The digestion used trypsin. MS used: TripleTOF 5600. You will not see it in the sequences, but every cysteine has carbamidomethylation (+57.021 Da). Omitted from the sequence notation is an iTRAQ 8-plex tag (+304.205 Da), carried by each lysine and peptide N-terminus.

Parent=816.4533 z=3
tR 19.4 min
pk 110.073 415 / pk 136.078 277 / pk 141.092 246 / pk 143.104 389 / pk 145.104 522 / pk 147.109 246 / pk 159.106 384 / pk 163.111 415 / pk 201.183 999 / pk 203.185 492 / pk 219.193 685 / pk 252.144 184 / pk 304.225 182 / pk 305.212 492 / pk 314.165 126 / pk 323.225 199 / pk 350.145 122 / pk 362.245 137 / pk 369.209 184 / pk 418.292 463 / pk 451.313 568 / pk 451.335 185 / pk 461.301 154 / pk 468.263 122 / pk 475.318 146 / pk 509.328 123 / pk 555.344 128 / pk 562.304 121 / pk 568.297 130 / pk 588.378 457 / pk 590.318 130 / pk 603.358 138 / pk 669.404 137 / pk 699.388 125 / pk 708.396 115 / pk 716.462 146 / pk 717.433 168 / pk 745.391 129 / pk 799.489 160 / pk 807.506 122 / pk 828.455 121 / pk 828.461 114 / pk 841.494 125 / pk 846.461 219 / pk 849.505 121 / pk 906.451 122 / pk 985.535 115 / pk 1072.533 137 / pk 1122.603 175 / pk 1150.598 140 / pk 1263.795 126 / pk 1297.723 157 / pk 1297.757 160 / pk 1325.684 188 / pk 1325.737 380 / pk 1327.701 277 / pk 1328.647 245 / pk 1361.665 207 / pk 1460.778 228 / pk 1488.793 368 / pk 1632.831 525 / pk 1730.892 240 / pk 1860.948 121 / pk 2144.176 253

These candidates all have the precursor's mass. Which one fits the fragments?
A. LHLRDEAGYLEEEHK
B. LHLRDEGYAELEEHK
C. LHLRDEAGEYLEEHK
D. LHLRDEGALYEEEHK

C - LHLRDEAGEYLEEHK. Matches (b and y ions) = 6 for A, 7 for B, 9 for C and 6 for D.

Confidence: 0.99
Fragment assignments: immonium H (110.073); immonium Y (136.078); whole tag (305.212); b1+ (418.292); y1+ (451.313); y2+ (588.378); b8-NH3++ (590.318); y3+ (717.433); b4-NH3+ (807.506); y4-H2O+ (828.455); y4+ (846.461); y6+ (1122.603); b9+ (1325.737); a10+ (1460.778); b10+ (1488.793); b12+ (1730.892)